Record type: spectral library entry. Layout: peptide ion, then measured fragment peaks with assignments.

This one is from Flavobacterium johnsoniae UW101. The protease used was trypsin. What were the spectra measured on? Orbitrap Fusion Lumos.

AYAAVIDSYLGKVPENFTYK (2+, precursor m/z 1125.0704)
171.11 3 internal AV
186.12 5 internal GK
207.11 18 a_2
223.11 2 internal SY-CO
229.12 2 internal ID
235.11 36 b_2
237.12 3
242.15 11 internal AAV
244.16 2
251.10 4 internal SY
261.12 6
285.19 3 internal GKV
289.15 3
298.10 6
299.21 3 internal LGK
306.14 79 b_3
310.17 10 y_2
313.19 11
316.15 2 internal IDS
328.18 2 internal VID
332.16 5
334.14 5
334.17 2 internal YLG
341.14 13 internal PEN
345.15 3
348.12 6 internal DSY-H2O
349.18 12 a_4
360.19 8
366.13 4 internal DSY
377.18 56 b_4
377.21 2
377.22 3
398.27 2 internal LGKV
399.22 3 internal AVID
405.21 10 internal YAAV
411.18 4
411.22 10 y_3
426.27 2
431.23 8
433.21 2
448.25 14 a_5
460.22 6
470.26 2
476.25 20 b_5
479.21 6 internal IDSY
488.21 10 internal PENF
490.26 3
518.22 2
536.23 4
544.31 2
558.29 8 y_4
561.27 2
561.34 4 a_6
571.25 9
572.24 2
589.26 7 internal PENFT
589.33 5 b_6
594.29 2
648.37 6
649.31 2
664.33 2
672.33 12 y_5
675.32 2
708.33 3
710.32 3
720.35 2
734.31 4
745.38 3
752.32 4 internal PENFTY
763.39 9 a_8
772.39 3
791.39 3 b_8
801.37 4 y_6
837.38 2
854.39 3
858.47 3
862.40 3
863.40 3
876.48 11
880.41 7 y_7-H2O
881.40 8 y_7-NH3
898.42 100 y_7
954.45 3 b_9
959.48 2
975.54 4
979.48 2 y_8-H2O
997.49 22 y_8
1036.50 3
1165.59 3 y_10-NH3
1182.60 27 y_10
1288.24 2
1295.69 12 y_11
1333.69 2
1334.71 2
1351.71 8 b_13
1458.75 4 y_12
1545.78 6 y_13
1643.79 3 y_14-NH3
1660.80 8 y_14
1773.88 5 y_15
Posterior probability: 0.99